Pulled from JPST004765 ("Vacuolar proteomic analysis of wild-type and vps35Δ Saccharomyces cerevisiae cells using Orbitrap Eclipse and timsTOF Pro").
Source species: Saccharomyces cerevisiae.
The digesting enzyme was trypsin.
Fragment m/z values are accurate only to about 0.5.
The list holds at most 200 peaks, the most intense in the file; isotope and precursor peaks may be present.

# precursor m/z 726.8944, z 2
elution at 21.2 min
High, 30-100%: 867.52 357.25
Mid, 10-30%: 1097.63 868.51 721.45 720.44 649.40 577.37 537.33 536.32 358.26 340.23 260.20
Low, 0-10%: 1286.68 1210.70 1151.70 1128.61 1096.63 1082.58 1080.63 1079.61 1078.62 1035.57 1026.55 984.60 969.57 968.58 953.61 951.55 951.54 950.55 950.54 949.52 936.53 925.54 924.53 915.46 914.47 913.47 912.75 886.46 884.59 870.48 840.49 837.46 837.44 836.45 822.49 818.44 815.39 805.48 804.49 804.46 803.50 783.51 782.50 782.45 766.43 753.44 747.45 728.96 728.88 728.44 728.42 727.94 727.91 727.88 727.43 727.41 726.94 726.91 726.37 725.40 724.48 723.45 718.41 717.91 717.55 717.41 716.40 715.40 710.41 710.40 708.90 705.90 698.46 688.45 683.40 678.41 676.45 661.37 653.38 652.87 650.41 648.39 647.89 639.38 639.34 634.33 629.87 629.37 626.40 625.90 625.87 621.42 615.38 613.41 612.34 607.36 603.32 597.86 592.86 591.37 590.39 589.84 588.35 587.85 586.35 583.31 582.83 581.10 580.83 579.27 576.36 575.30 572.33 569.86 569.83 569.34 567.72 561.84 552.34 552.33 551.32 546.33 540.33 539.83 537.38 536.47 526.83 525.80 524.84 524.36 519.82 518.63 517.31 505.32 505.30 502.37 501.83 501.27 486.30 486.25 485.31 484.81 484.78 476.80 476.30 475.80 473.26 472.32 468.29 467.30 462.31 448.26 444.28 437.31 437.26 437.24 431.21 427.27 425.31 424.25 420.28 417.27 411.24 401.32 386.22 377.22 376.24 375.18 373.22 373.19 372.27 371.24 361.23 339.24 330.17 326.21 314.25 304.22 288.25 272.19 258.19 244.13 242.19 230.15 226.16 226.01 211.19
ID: AIHDVLAFTQPQL
ID confidence: secure
Alternative assignments: nothing close
Chemical formula: C67H105N17O19
Monoisotopic mass: 1451.7773 Da
Error: -2.1 ppm
Intensity explained: 35%
Backbone bonds with an ion: 8 of 12
Organism: Saccharomyces cerevisiae
Cleavage: one end was not made by the enzyme
Residues the ladder does not order: A1-D4, Q12-L13
Explained peaks:
260.20,y2
357.25,y3
485.31,y4
586.35,y5
804.46,y7
437.26,b4
536.32,b5
649.40,b6
720.44,b7
867.52,b8
968.58,b9
1096.63,b10
340.23,y3-NH3
467.30,y4-H2O
715.40,y6-H2O
304.22,b3-H2O
950.55,b9-H2O
1078.62,b10-H2O
358.26,y3 M+1
486.25,y4 M+1
650.41,b6 M+1
868.51,b8 M+1